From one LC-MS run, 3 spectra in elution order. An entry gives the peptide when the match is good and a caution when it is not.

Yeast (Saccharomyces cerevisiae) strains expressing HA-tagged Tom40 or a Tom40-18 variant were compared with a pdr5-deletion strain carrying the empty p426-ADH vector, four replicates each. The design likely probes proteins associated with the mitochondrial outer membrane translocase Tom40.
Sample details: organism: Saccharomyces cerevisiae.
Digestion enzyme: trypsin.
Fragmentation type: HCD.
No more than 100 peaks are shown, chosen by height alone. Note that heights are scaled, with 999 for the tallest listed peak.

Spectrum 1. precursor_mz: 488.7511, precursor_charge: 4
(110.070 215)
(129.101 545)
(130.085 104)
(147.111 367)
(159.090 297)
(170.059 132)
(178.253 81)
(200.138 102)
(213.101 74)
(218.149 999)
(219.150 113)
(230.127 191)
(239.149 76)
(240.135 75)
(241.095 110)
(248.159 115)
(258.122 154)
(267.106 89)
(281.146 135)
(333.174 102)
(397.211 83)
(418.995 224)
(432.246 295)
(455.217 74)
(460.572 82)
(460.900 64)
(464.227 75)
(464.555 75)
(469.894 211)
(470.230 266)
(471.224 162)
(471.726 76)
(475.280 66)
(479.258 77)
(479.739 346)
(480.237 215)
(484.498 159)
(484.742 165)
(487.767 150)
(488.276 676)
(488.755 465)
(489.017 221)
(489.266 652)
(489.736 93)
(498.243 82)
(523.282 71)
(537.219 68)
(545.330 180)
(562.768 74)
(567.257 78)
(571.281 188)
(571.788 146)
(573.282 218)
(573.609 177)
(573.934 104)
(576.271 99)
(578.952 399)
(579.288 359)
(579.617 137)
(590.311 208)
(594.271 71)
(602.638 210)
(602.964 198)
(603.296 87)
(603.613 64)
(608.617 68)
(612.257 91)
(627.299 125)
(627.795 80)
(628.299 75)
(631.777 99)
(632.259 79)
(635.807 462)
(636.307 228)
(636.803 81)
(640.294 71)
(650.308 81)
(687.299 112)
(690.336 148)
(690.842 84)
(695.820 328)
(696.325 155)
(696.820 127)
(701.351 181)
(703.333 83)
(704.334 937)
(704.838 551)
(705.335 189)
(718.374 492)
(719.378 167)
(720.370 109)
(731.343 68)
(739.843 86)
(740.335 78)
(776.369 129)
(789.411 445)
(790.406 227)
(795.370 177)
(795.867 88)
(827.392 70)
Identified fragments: imm H at 110.070, y1-H2O at 129.101, y1-NH3 at 130.085, y1 at 147.111, y2-H2O at 200.138, y2 at 218.149, y2 13C at 219.150, b2-H2O at 239.149, b2-NH3 at 240.135, y3 at 333.174, y7-H2O++ at 397.211, y4 at 432.246, y8-NH3++ at 455.217, b11+++ at 469.894, b11+++ 13C at 470.230, precursor-NH3++++ at 484.498, precursor++++ at 488.755, y5 at 545.330, b9-NH3++ at 562.768, b9++ at 571.281, b14+++ at 578.952, b14+++ 13C at 579.288, b15+++ at 602.638, b5-NH3 at 612.257, b10-NH3++ at 627.299, b10-NH3++ 13C at 627.795, b10-NH3++ 13C2 at 628.299, b10++ at 635.807, b10++ 13C at 636.307, b10++ 13C2 at 636.803, b11-NH3++ at 695.820, b11-NH3++ 13C at 696.325, b11++ at 704.334, b11++ 13C at 704.838, b11++ 13C2 at 705.335, b6-NH3 at 740.335
What it could be:
1. KQEQDQIRN[Deamidated]EHIVDAK 70%
2. KQEQ[Deamidated]DQIRNEHIVDAK 10%
3. KQEQDQ[Deamidated]IRNEHIVDAK 10%

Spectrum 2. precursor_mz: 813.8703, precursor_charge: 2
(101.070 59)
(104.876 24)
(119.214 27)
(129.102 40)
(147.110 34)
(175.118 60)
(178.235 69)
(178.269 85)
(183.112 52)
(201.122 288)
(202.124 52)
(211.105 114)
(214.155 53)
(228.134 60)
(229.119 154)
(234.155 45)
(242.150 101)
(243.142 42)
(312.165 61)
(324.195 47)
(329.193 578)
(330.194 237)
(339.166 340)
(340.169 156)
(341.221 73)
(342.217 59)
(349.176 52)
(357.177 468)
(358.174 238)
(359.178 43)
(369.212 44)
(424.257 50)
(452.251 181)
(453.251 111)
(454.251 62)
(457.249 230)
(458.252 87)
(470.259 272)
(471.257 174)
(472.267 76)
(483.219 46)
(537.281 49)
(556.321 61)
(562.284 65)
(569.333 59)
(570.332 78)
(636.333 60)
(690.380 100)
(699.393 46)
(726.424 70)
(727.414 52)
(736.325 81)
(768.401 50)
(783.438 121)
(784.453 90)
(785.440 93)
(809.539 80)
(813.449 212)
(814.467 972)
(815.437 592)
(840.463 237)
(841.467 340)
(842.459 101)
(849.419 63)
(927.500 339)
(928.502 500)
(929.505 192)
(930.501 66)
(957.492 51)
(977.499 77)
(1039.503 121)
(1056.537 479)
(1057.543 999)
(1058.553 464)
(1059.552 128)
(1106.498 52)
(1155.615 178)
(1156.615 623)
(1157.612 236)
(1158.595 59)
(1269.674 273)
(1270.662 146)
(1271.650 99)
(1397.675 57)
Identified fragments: imm Q at 101.070, y1-H2O at 129.102, y1 at 147.110, a2 at 201.122, a2 13C at 202.124, b2-H2O at 211.105, b2 at 229.119, y3 at 349.176, y5 at 562.284, y6 at 736.325, y7 at 849.419, y9 at 1106.498
What it could be:
1. DIEYEQLC[+71.0371]NVDSK 65%
2. anything else 35%

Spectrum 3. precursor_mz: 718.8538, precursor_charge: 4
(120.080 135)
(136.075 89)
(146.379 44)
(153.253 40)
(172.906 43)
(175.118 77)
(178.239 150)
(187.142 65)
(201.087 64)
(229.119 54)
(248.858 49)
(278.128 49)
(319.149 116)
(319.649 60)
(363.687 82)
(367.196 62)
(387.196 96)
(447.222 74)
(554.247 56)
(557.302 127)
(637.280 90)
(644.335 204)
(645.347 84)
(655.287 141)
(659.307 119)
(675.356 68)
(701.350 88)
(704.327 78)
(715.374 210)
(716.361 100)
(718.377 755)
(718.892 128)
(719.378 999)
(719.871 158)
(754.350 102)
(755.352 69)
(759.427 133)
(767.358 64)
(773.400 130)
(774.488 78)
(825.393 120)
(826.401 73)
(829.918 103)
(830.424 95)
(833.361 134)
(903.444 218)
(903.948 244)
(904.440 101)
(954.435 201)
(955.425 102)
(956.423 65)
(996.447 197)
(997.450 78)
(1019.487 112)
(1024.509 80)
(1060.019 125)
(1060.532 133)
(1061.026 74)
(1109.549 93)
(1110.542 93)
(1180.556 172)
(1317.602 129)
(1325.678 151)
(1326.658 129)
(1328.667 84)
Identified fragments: imm F at 120.080, imm Y at 136.075, y1 at 175.118, internal AE at 201.087, internal LD at 229.119, y4 at 447.222, b4 at 554.247, b5-H2O at 637.280, b5 at 655.287, y11++ at 659.307, y6 at 704.327, b6 at 754.350, b6 13C at 755.352, b7 at 825.393, b7 13C at 826.401, y14++ at 829.918, y14++ 13C at 830.424, y7 at 833.361, y15++ at 903.444, y15++ 13C at 903.948, b8 at 954.435, y8 at 996.447, y8 13C at 997.450, y17++ at 1024.509, y18++ at 1060.019, y19++ at 1109.549, y10 at 1180.556, y11 at 1317.602
What it could be:
1. [Acetyl]-HLNM[Oxidation]TVAELFLDIHAIYEEQQGSR 85%
2. anything else 15%
Share of listed intensity explained: 38%
Order not shown by the fragments: H1-M4, L11-I13, A15-I16, E19-Q20, Q21-S23